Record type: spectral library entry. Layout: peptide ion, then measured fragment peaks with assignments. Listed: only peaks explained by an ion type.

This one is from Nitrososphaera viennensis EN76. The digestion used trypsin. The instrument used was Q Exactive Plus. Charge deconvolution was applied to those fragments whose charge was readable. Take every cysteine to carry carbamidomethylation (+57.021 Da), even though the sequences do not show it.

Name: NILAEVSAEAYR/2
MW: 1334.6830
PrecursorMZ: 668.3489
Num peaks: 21
136.076 19 imm(Y)
157.134 23 int(LA-CO)
175.119 81 y1
185.128 55 int(LA)
200.139 999 a2
201.086 14 int(AE)
228.134 568 b2
313.222 11 a3
314.171 61 int(LAE)
323.208 11 b3-H2O
341.218 208 b3
409.220 79 y3
412.255 18 b4
538.260 47 y4
541.301 12 b5
609.296 70 y5
696.331 274 y6
795.399 187 y7
924.438 316 y8
995.481 563 y9
1108.563 623 y10
P(correct): 99%

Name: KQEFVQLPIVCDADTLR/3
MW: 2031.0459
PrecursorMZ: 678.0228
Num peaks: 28
175.119 97 y1
183.149 538 int(LP-CO)
211.144 385 int(LP)
228.134 48 int(VQ)
310.213 43 int(PIV)
368.194 23 b3-H2O
375.203 22 int(FVQ)
389.250 193 y3
425.691 39 y7++
485.772 26 b8++
504.280 90 y4
533.274 124 b4
575.316 287 y5
580.291 168 y10++
632.338 187 b5
690.341 378 y6
742.390 27 b6-H2O
743.369 24 b6-NH3
760.398 498 b6
845.491 27 a7
850.370 999 y7
855.473 31 b7-H2O
856.462 57 b7-NH3
873.484 744 b7
949.442 951 y8
1062.526 114 y9
1083.616 145 b9
1159.577 865 y10
P(correct): 99%

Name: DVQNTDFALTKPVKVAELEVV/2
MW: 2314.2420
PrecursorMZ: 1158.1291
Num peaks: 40
187.108 770 a2
215.102 479 b2
216.097 161 int(NT)
217.154 130 y2
243.108 358 int(QN)
243.133 197 int(EL)
300.156 116 int(VAE)
314.171 115 int(AEL)
325.224 139 int(KPV)
343.161 912 b3
372.178 92 int(ELE)
443.213 146 int(AELE)
457.204 239 b4
459.182 252 int(QNTD)
540.238 79 b5-H2O
558.254 404 b5
624.370 188 int(PVKVAE)
656.252 209 b6-NH3
673.278 271 b6
803.322 213 b7-NH3
820.345 237 b7
873.371 152 b8-H2O
874.367 303 b8-NH3
886.528 115 y8
891.381 539 b8
987.441 76 b9-NH3
1004.473 273 b9
1082.639 489 y10
1105.509 140 b10
1210.730 95 y11
1311.790 269 y12
1424.863 207 y13
1495.908 135 y14
1656.897 179 b15
1727.932 97 b16
1757.998 339 y16
1859.039 198 y17
1973.110 105 y18
2099.092 75 b19
2315.245 999 p
P(correct): 99%

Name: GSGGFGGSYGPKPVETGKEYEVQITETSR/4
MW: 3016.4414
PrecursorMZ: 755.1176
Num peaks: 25
226.155 156 int(PK)
228.133 75 int(VQ)
241.092 84 b4-H2O
259.103 259 b4
283.177 192 int(GPK)
293.114 81 int(EY)
326.170 49 int(PVE)
363.200 178 y3
378.177 347 a5
388.163 146 b5-H2O
406.172 100 b5
492.241 98 y4
593.289 890 y5
706.372 809 y6
817.410 114 y7-NH3
820.911 74 y14++
834.429 999 y7
933.497 633 y8
983.483 116 y17++
983.992 201 y17++ 13C
1062.541 575 y9
1124.566 58 y20++
1225.605 675 y10
1354.647 471 y11
2612.287 747 y24
P(correct): 99%

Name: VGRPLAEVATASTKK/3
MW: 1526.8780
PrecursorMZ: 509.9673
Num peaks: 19
72.082 999 imm(V)
74.061 121 y1++
84.045 103 imm(E-H2O)
84.082 179 imm(K-NH3)
86.097 154 imm(L/I)
102.056 46 imm(E)
112.087 88 imm(R-NH3)
129.102 507 a2
130.086 95 y1-NH3
147.113 163 y1
173.092 26 int(AT)
318.192 21 y6++
463.288 42 y4
523.338 21 b5
534.329 22 y5
594.379 62 b6
635.374 88 y6
706.408 26 y7
723.422 265 b7
P(correct): 99%

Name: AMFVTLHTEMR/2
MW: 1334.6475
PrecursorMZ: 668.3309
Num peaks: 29
104.053 22 imm(M)
110.072 36 imm(H)
120.081 734 imm(F)
175.090 443 a2
175.119 118 y1
201.122 28 int(VT)
203.085 688 b2
219.149 184 int(FV-CO)
247.144 86 int(FV)
279.116 37 int(MF)
306.160 192 y2
330.182 102 int(FVT-H2O)
337.157 88 y5++
348.193 35 int(FVT)
350.153 393 b3
393.701 20 y6++
435.201 38 y3
444.221 31 y7++
493.757 42 y8++
532.256 21 b5-H2O
536.250 188 y4
567.293 69 y9++
656.283 19 y5-NH3
673.307 590 y5
786.394 341 y6
869.431 24 y7-H2O
887.439 999 y7
986.509 482 y8
1133.577 315 y9
P(correct): 99%